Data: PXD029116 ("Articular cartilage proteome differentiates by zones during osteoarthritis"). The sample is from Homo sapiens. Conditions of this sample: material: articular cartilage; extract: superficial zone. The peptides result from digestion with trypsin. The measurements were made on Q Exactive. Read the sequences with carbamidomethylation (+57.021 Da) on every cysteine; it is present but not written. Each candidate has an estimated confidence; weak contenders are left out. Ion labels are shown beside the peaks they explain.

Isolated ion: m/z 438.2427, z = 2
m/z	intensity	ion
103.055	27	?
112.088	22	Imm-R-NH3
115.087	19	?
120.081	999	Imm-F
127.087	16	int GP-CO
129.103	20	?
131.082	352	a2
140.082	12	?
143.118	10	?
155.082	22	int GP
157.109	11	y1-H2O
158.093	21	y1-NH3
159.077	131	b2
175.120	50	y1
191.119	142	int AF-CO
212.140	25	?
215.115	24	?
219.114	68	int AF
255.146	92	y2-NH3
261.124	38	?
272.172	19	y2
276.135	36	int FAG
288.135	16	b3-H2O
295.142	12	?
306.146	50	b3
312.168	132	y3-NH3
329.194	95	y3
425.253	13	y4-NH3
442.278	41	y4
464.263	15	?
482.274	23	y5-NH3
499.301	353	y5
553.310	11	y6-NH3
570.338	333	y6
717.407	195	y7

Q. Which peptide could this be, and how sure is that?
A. SAFAGLGPR
Certainty: 0.99